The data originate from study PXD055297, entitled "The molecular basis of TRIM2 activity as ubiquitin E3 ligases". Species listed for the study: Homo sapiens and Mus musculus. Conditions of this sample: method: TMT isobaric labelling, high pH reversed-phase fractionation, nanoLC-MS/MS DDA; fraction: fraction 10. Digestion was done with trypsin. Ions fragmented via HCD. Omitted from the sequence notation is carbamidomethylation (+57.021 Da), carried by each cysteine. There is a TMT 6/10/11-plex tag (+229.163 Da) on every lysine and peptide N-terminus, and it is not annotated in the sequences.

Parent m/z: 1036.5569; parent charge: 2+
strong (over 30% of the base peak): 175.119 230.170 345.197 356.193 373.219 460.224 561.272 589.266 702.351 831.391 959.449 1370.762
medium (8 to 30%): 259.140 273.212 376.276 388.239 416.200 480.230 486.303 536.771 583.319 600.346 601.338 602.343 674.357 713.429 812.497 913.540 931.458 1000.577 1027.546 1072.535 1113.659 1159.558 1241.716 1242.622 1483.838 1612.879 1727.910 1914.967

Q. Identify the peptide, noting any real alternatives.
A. DDEIEQLSTVLNLPTR
ID confidence: confident

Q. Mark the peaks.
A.
* 175.119 = y1
* 230.170 = intact tag
* 259.140 = y2-NH3
* 345.197 = b1
* 356.193 = y3-NH3
* 373.219 = y3
* 460.224 = b2
* 486.303 = y4
* 561.272 = a3
* 583.319 = y5-NH3
* 589.266 = b3
* 600.346 = y5
* 674.357 = a4
* 702.351 = b4
* 713.429 = y6
* 812.497 = y7
* 831.391 = b5
* 913.540 = y8
* 931.458 = a6
* 959.449 = b6
* 1000.577 = y9
* 1027.546 = precursor-H2O^2
* 1072.535 = b7
* 1113.659 = y10
* 1159.558 = b8
* 1241.716 = y11
* 1370.762 = y12
* 1483.838 = y13
* 1612.879 = y14
* 1727.910 = y15

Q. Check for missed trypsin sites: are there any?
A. No missed sites.

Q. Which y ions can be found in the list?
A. y1, y3, y4, y5, y6, y7, y8, y9, y10, y11, y12, y13, y14 and y15.

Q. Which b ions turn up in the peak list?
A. b1, b2, b3, b4, b5, b6, b7 and b8.